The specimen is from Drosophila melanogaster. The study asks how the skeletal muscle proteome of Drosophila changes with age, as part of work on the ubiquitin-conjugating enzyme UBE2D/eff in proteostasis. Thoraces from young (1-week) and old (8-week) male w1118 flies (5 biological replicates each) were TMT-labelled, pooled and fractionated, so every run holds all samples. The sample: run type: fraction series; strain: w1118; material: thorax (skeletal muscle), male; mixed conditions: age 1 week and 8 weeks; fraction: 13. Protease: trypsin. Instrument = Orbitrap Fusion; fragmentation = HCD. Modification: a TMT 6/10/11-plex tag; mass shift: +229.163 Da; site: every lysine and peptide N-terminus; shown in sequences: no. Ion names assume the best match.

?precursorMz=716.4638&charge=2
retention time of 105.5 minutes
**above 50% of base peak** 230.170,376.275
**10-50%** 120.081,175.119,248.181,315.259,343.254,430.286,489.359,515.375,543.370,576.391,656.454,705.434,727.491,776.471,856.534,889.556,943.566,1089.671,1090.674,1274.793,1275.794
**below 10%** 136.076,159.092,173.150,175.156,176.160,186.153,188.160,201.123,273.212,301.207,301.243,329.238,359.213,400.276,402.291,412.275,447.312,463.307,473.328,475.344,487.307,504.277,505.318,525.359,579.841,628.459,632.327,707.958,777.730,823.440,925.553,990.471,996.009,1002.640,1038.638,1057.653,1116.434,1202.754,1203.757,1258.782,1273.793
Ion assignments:
| m/z | ion |
|---|---|
| 230.170 | tag ion |
| 376.275 | y1 |
| 430.286 | b2 |
| 343.254 | b1 |
| 656.454 | b4 |
| 576.391 | y3 |
| 543.370 | b3 |
| 776.471 | y5 |
| 315.259 | a1 |
| 889.556 | y6 |
| 705.434 | y4 |
| 1090.674 | y8 iso1 |
| 727.491 | b5 |
| 856.534 | b6 |
| 1089.671 | y8 |
| 489.359 | y2 |
| 943.566 | b7 |
| 515.375 | a3 |
| 1002.640 | y7 |
| 402.291 | a2 |
| 1038.638 | b8-H2O |
| 525.359 | b3-H2O |
| 201.123 | int(SI) |
| 412.275 | b2-H2O |
| 925.553 | b7-H2O |
| 628.459 | a4 |
Plausible peptides:
- LSILAESIK, probability 99%
Mods: only the fixed ones | Elemental formula: C60[13C]8H120N12[15N]2O18 | Calculated mass: 1430.9114 Da | Bond coverage: 8 of 8 | Protein's organism: Drosophila melanogaster | Precursor neutral mass: 1430.913 Da | Order not fixed by the main ion series: none